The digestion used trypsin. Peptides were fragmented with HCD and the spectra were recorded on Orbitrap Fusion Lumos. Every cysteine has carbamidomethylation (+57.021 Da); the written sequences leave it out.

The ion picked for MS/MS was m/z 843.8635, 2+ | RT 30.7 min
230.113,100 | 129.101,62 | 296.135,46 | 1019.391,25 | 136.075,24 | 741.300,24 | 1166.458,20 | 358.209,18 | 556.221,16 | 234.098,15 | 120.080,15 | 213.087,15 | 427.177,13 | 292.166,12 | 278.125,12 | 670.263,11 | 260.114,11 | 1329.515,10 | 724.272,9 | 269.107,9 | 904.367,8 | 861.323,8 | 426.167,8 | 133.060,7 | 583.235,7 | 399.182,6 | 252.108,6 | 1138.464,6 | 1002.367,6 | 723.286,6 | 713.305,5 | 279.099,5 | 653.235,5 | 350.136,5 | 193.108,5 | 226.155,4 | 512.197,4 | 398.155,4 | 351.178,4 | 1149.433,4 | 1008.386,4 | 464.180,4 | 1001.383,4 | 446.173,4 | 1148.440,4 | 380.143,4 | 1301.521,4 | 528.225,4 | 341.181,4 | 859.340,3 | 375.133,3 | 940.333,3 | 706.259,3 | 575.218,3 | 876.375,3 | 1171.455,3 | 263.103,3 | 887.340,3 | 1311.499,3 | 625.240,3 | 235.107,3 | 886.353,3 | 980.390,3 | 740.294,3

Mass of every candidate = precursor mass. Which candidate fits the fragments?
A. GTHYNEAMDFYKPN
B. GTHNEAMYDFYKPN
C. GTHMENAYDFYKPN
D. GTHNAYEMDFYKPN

Choice C, GTHMENAYDFYKPN. Compare the matched b and y ions: 8 for A, 9 for B, 12 for C and 8 for D.

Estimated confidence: 99%
Assigned peaks: y1 at 133.060; y2 at 230.113; y3 at 358.209; b3 at 296.135; b4 at 427.177; b5 at 556.221; b6 at 670.263; b7 at 741.300; b8 at 904.367; b9 at 1019.391; b10 at 1166.458; b11 at 1329.515; y2-NH3 at 213.087; y3-NH3 at 341.181; b3-H2O at 278.125; b6-NH3 at 653.235; b7-H2O at 723.286; b7-NH3 at 724.272; b8-H2O at 886.353; b8-NH3 at 887.340; b9-H2O at 1001.383; b9-NH3 at 1002.367; b10-H2O at 1148.440; b10-NH3 at 1149.433; b10-NH3(2+) at 575.218; b11-H2O at 1311.499; a4 at 399.182; a5 at 528.225; a7 at 713.305; a10 at 1138.464; a11 at 1301.521; internal-KP at 226.155; internal-AY at 235.107; internal-DF at 263.103; internal-HM at 269.107; internal-YD at 279.099; internal-YK at 292.166; internal-AYD at 350.136; internal-MEN at 375.133; internal-YDF at 426.167; internal-MENA at 446.173; internal-NAYD at 464.180; internal-HMEN at 512.197; Imm-F at 120.080; Imm-Y at 136.075